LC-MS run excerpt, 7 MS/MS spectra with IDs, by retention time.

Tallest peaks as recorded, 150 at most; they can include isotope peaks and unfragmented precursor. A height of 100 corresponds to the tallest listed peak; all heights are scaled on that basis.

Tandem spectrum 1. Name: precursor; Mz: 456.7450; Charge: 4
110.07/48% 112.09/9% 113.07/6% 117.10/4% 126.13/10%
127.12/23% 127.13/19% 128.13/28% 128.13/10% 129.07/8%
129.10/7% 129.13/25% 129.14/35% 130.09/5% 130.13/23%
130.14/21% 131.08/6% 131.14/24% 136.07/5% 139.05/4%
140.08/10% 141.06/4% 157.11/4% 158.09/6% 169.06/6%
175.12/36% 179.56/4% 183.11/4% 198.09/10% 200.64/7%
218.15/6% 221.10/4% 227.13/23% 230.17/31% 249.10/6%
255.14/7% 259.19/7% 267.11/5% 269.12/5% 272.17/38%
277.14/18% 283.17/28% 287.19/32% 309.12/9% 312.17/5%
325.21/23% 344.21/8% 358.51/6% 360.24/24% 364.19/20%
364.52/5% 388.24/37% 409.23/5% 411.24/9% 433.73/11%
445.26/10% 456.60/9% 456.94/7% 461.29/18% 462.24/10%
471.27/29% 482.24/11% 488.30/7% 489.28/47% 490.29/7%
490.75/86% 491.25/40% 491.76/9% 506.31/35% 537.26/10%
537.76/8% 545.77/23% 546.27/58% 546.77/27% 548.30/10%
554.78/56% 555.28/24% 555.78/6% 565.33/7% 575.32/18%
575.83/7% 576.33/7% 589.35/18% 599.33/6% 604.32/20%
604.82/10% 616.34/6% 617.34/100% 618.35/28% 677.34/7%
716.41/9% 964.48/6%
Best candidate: [TMT6plex]-GTTQVQGGTAEHRPR [99%]
Modifications: a TMT 6/10/11-plex tag on the N-terminus; Backbone bonds with an ion: 11 of 14; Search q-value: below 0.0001
Marked peaks: b4 = 617.34, y9++ = 490.75, y10-NH3++ = 546.27, y10++ = 554.78, imm. H = 110.07, b3 = 489.28, y9++ 13C = 491.25, y2 = 272.17, b2 = 388.24, y1 = 175.12, reporter ion = 129.14, b1 = 287.19, intact tag = 230.17, b3-H2O = 471.27, reporter ion = 128.13, y4++ = 283.17, b4 13C = 618.35, y10-NH3++ 13C = 546.77, reporter ion = 129.13, reporter ion = 131.14, a2 = 360.24, y10++ 13C = 555.28, reporter ion = 127.12, y10-H2O++ = 545.77, reporter ion = 130.13, reporter ion = 130.14, y11++ = 604.32, reporter ion = 127.13, a3 = 461.29, a4 = 589.35, y7++ = 433.73, y9-NH3++ = 482.24, y8++ = 462.24, reporter ion = 126.13, reporter ion = 128.13, y11++ 13C = 604.82, y4-NH3 = 548.30, imm. R-NH3 = 112.09, y3-NH3 = 411.24, b5 = 716.41, y9++ 13C2 = 491.76, b3 13C = 490.29, y4 = 565.33, y5-NH3 = 677.34, y2-NH3 = 255.14, a1 = 259.19, int EH-H2O = 249.10, y1-NH3 = 158.09, b4-H2O = 599.33, y10++ 13C2 = 555.78, int EH = 267.11, y1-H2O = 157.11

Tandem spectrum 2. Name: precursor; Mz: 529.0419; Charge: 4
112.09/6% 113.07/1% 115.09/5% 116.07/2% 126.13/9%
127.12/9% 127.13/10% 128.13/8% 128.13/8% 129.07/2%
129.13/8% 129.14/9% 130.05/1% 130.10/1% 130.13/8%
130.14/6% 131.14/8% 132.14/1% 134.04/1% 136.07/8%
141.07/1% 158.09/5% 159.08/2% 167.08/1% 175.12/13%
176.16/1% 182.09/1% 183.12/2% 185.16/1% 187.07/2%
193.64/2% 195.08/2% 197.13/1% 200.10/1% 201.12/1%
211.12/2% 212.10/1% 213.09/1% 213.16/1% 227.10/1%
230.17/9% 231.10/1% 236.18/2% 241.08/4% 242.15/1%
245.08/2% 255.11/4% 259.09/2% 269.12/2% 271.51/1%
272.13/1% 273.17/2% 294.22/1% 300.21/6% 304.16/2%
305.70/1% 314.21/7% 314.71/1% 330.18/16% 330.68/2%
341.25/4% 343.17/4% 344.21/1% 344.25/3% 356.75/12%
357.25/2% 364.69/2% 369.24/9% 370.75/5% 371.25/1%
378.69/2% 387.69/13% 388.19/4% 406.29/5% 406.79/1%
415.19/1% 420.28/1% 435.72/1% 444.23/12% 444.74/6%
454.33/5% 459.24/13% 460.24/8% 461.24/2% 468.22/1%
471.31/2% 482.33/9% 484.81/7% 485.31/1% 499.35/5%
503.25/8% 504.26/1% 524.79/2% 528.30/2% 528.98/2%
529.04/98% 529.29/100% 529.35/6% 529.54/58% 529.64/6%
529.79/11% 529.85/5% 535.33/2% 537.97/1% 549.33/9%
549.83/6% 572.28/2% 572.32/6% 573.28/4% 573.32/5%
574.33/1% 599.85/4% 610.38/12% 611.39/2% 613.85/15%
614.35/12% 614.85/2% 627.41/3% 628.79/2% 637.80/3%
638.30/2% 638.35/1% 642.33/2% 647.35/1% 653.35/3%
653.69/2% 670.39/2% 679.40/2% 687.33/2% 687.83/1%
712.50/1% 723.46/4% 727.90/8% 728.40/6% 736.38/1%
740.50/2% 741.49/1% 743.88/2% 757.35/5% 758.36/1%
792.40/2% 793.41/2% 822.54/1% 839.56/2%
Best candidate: [TMT6plex]-RIQLVEEELDRAQER [99%]
Modifications: a TMT 6/10/11-plex tag on the N-terminus; Backbone bonds with an ion: 13 of 14; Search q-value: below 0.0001
Marked peaks: prec++++ 13C = 529.29, prec++++ = 529.04, prec++++ 13C2 = 529.54, y5++ = 330.18, b8++ = 613.85, y6++ = 387.69, y1 = 175.12, b3-NH3 = 610.38, b8++ 13C = 614.35, y7++ = 444.23, prec++++ 13C3 = 529.79, reporter ion = 127.13, b7++ = 549.33, reporter ion = 127.12, reporter ion = 126.13, b2-NH3 = 482.33, reporter ion = 129.14, intact tag = 230.17, reporter ion = 128.13, y4 = 503.25, b10++ = 727.90, reporter ion = 129.13, reporter ion = 131.14, reporter ion = 130.13, reporter ion = 128.13, b3++ = 314.21, b6++ = 484.81, reporter ion = 130.14, b10++ 13C = 728.40, b7++ 13C = 549.83, imm. R-NH3 = 112.09, y7++ 13C = 444.74, y1-NH3 = 158.09, b4++ = 370.75, b2 = 499.35, y6-NH3 = 757.35, b4-NH3 = 723.46, y6++ 13C = 388.19, int DRA = 343.17, y9++ = 573.28, int EE-H2O = 241.08, y10++ = 637.80, b3 = 627.41, prec-NH3++++ = 524.79, b4 = 740.50, int EE = 259.09, y10++ 13C = 638.30, b1++ = 193.64, b3-NH3 13C = 611.39, b9++ = 670.39, y12++ = 743.88, y10-H2O++ = 628.79, y5-NH3 = 642.33, y11++ = 687.33, y2 = 304.16, b8++ 13C2 = 614.85, y6-H2O++ = 378.69, b5 = 839.56, y5++ 13C = 330.68, int LV-CO = 185.16, y11++ 13C = 687.83, a4 = 712.50, int AQ = 200.10, b5-NH3 = 822.54, y6-NH3 13C = 758.36, b5++ = 420.28, y4 13C = 504.26, y3-NH3 = 415.19, int IQ = 242.15, b3-NH3++ = 305.70, b6++ 13C = 485.31, b4++ 13C = 371.25, int LV = 213.16, y7-NH3++ = 435.72, int EE-CO = 231.10, b3++ 13C = 314.71, int DR = 272.13, reporter ion 13C = 132.14

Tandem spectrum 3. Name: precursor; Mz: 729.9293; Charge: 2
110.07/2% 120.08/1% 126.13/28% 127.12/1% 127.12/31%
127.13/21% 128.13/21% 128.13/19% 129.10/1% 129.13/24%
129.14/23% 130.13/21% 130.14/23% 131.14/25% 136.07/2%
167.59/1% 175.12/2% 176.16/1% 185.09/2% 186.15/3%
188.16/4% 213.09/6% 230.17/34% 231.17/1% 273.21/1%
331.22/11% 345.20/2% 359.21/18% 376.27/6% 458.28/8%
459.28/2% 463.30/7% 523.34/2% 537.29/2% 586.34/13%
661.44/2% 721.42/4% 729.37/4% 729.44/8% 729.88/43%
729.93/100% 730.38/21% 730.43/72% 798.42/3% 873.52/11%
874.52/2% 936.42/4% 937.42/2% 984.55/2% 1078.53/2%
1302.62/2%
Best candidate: [TMT6plex]-EVQPDVVSK[TMT6plex] [99%]
Modifications: a TMT 6/10/11-plex tag on the N-terminus and a TMT 6/10/11-plex tag on K9; Backbone bonds with an ion: 6 of 8; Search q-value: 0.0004
Marked peaks: prec++ = 729.93, prec++ 13C = 730.43, intact tag = 230.17, reporter ion = 127.12, reporter ion = 126.13, reporter ion = 131.14, reporter ion = 129.13, reporter ion = 129.14, reporter ion = 130.14, reporter ion = 128.13, reporter ion = 127.13, reporter ion = 130.13, reporter ion = 128.13, b1 = 359.21, b3 = 586.34, y6 = 873.52, a1 = 331.22, b2 = 458.28, y2 = 463.30, y1 = 376.27, int PD = 213.09, prec-NH3++ = 721.42, b5 = 798.42, y6 13C = 874.52, y4 = 661.44, y7-NH3 = 984.55, b2 13C = 459.28, int PD-CO = 185.09, intact tag 13C = 231.17, reporter ion = 127.12

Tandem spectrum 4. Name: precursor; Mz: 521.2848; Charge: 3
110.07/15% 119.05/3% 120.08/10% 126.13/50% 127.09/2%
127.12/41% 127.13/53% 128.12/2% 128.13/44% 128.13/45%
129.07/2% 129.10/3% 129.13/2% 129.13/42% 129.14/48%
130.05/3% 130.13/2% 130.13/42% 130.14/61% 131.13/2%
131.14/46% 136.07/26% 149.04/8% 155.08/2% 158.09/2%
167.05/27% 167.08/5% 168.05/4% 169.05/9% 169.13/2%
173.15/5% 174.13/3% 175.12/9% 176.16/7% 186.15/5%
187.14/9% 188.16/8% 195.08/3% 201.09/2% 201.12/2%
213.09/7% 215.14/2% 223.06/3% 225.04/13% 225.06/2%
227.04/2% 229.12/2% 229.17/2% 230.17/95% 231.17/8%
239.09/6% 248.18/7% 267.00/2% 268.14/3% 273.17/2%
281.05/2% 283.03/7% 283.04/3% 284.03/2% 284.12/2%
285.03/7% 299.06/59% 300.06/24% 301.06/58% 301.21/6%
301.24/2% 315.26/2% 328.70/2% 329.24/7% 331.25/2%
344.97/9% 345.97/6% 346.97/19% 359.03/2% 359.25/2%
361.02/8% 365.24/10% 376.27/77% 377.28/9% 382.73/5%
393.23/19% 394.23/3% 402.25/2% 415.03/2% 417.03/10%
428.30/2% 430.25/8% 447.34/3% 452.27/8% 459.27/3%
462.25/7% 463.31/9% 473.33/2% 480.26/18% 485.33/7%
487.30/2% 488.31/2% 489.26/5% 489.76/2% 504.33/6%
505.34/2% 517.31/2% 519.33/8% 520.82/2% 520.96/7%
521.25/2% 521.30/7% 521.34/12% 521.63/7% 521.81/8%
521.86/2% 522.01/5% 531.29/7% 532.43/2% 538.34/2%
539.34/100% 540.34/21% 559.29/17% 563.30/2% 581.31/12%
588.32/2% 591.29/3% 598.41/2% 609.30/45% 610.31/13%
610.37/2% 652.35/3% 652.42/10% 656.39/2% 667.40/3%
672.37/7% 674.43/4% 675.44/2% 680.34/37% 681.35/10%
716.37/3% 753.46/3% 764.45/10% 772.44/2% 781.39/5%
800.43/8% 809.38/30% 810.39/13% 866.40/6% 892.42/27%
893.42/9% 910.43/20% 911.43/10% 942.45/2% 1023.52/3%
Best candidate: [TMT6plex]-YSEAETLYK[TMT6plex] [99%]
Modifications: a TMT 6/10/11-plex tag on the N-terminus and a TMT 6/10/11-plex tag on K9; Backbone bonds with an ion: 8 of 8; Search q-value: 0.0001
Marked peaks: y2 = 539.34, intact tag = 230.17, y1 = 376.27, reporter ion = 130.14, reporter ion = 127.13, reporter ion = 126.13, reporter ion = 129.14, reporter ion = 131.14, reporter ion = 128.13, b3 = 609.30, reporter ion = 128.13, reporter ion = 129.13, reporter ion = 130.13, reporter ion = 127.12, b4 = 680.34, b5 = 809.38, b6-H2O = 892.42, imm. Y = 136.07, y2 13C = 540.34, b6 = 910.43, b1 = 393.23, b2 = 480.26, b5 13C = 810.39, b3 13C = 610.31, a3 = 581.31, a1 = 365.24, b4 13C = 681.35, b6 13C = 911.43, y3 = 652.42, y1 13C = 377.28, b6-H2O 13C = 893.42, int TL-CO = 187.14, a2 = 452.27, intact tag 13C = 231.17, b2-H2O = 462.25, a5 = 781.39, y4 = 753.46, b3-H2O = 591.29, a4 = 652.35, b7 = 1023.52, b1 13C = 394.23, int EA = 201.09, reporter ion = 130.13, reporter ion = 128.12, reporter ion = 131.13, reporter ion = 129.13, y1-NH3 = 359.25, int TL = 215.14
Likely interfering peptide: [TMT6plex]-AEELQPGFSK[TMT6plex] (3+), giving b2 = 430.25, y2 = 463.31, b3 = 559.29, y3 = 610.37, y4 = 667.40, b4 = 672.37, y5 = 764.45, b5 = 800.43

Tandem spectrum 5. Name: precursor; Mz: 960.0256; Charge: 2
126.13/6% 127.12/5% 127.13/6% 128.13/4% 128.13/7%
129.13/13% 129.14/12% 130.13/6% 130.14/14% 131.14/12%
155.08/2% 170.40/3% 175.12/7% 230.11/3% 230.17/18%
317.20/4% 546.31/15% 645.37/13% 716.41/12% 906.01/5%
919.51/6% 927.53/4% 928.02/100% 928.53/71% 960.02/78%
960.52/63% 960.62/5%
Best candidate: [TMT6plex]-STQVALEALSAM[Oxidation]PTVR [90%]
Modifications: a TMT 6/10/11-plex tag on the N-terminus and oxidation on M12; Backbone bonds with an ion: 5 of 15; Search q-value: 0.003
Marked peaks: prec-CH4SO++ = 928.02, prec++ = 960.02, prec-CH4SO++ 13C = 928.53, prec++ 13C = 960.52, intact tag = 230.17, b3 = 546.31, reporter ion = 130.14, reporter ion = 129.13, b4 = 645.37, reporter ion = 131.14, reporter ion = 129.14, b5 = 716.41, reporter ion = 128.13, y1 = 175.12, reporter ion = 126.13, reporter ion = 127.13, reporter ion = 130.13, reporter ion = 127.12, b1 = 317.20, reporter ion = 128.13

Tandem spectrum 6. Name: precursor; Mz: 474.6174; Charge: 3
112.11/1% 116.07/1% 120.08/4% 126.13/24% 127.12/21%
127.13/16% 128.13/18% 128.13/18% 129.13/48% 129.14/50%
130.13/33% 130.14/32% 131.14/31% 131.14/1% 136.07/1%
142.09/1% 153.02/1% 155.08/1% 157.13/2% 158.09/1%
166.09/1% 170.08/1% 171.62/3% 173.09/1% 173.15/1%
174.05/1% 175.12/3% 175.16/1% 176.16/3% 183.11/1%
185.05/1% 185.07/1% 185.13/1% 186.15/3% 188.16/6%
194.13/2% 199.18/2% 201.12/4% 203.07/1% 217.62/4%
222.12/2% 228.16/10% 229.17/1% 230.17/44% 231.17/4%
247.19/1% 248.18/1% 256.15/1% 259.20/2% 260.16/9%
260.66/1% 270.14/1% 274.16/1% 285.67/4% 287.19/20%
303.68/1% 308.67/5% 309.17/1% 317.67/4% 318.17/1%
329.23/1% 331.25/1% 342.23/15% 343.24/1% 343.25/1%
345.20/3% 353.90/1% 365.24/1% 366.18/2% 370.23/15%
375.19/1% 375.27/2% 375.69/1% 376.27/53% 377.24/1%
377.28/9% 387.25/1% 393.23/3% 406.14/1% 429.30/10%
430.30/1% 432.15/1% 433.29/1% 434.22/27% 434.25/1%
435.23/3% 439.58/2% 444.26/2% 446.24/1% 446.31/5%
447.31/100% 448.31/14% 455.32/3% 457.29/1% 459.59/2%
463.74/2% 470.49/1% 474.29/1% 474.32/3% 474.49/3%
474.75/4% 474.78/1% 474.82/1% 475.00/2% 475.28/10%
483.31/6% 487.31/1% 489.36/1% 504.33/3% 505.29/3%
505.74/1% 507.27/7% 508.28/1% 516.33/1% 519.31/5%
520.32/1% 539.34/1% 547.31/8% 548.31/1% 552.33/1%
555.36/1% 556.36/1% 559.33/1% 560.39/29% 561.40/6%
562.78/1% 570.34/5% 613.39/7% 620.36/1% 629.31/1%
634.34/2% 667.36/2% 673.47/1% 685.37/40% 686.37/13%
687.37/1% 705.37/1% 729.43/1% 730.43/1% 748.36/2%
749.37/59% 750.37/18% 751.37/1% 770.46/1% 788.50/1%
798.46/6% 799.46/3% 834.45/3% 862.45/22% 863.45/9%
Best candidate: [TMT6plex]-GM[Oxidation]ISDLLAK[TMT6plex] [99%]
Modifications: a TMT 6/10/11-plex tag on the N-terminus, oxidation on M2 and a TMT 6/10/11-plex tag on K9; Backbone bonds with an ion: 8 of 8; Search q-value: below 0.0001
Marked peaks: y2 = 447.31, b5 = 749.37, y1 = 376.27, reporter ion = 129.14, reporter ion = 129.13, intact tag = 230.17, b5-CH4SO = 685.37, reporter ion = 130.13, reporter ion = 130.14, reporter ion = 131.14, y3 = 560.39, b2 = 434.22, reporter ion = 126.13, b6 = 862.45, reporter ion = 127.12, b1 = 287.19, b5 13C = 750.37, reporter ion = 128.13, reporter ion = 128.13, reporter ion = 127.13, b2-CH4SO = 370.23, y2 13C = 448.31, b5-CH4SO 13C = 686.37, y2-H2O = 429.30, b6 13C = 863.45, y1 13C = 377.28, b3 = 547.31, b6-CH4SO = 798.46, y3 13C = 561.40, b3-CH4SO = 483.31, a3 = 519.31, b4-CH4SO = 570.34, intact tag 13C = 231.17, int IS = 201.12, b2 13C = 435.23, b6-CH4SO 13C = 799.46, a6 = 834.45, int LA-CO = 157.13, b4 = 634.34, a1 = 259.20, b5 13C2 = 751.37, a3 13C = 520.32, reporter ion = 131.14, y5 = 788.50, b3 13C = 548.31, int SD-H2O = 185.05, y8-H2O++ = 559.33, y2-H2O 13C = 430.30, y4 = 673.47, b5-CH4SO 13C2 = 687.37, int SD = 203.07, int IS-H2O = 183.11, int LA = 185.13

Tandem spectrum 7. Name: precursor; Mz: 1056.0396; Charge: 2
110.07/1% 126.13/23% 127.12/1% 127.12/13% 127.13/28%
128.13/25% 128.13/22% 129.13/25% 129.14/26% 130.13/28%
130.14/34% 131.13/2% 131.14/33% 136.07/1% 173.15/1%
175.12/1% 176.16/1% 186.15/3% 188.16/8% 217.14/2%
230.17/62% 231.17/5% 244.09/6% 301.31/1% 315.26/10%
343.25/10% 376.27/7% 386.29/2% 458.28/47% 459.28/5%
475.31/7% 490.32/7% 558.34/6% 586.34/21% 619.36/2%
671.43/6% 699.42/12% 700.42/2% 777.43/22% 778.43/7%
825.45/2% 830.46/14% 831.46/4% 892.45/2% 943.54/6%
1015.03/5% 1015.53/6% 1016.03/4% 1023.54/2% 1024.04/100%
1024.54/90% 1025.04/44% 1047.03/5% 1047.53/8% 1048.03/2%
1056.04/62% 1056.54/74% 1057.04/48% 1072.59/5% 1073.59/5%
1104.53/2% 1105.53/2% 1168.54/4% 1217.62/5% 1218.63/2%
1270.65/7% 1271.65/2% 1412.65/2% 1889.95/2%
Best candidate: [TMT6plex]-IDQLMIEM[Oxidation]DGTENK[TMT6plex] [99%]
Modifications: a TMT 6/10/11-plex tag on the N-terminus, oxidation on M8 and a TMT 6/10/11-plex tag on K14; Backbone bonds with an ion: 12 of 13; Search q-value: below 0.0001
Marked peaks: prec-CH4SO++ = 1024.04, prec-CH4SO++ 13C = 1024.54, prec++ 13C = 1056.54, prec++ = 1056.04, intact tag = 230.17, prec++ 13C2 = 1057.04, b2 = 458.28, prec-CH4SO++ 13C2 = 1025.04, reporter ion = 130.14, reporter ion = 131.14, reporter ion = 127.13, reporter ion = 130.13, reporter ion = 129.14, reporter ion = 128.13, reporter ion = 129.13, reporter ion = 126.13, y5 = 777.43, reporter ion = 128.13, b3 = 586.34, b5 = 830.46, reporter ion = 127.12, b4 = 699.42, a1 = 315.26, b1 = 343.25, prec-NH3++ = 1047.53, y2 = 490.32, y1 = 376.27, y5 13C = 778.43, b9-CH4SO = 1270.65, b6 = 943.54, a3 = 558.34, a4 = 671.43, int DQ = 244.09, b2 13C = 459.28, y9-CH4SO = 1217.62, prec-H2O++ = 1047.03, b7 = 1072.59, intact tag 13C = 231.17, b7 13C = 1073.59, b5 13C = 831.46, y8 = 1168.54, y3 = 619.36, y8-CH4SO = 1104.53, y10 = 1412.65, b9-CH4SO 13C = 1271.65, prec-NH3++ 13C = 1048.03, y9-CH4SO 13C = 1218.63, reporter ion = 131.13, b4 13C = 700.42, y6 = 892.45, y8-CH4SO 13C = 1105.53, reporter ion = 127.12

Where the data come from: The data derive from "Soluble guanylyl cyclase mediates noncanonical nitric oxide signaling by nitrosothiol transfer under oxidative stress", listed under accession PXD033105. The study's record names Mus musculus and Rattus norvegicus. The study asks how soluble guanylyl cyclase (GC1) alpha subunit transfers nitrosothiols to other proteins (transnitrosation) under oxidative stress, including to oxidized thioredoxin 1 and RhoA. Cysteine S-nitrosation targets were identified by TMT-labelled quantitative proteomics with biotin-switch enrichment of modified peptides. Enzyme: trypsin. Mass spectrometer: Q Exactive HF.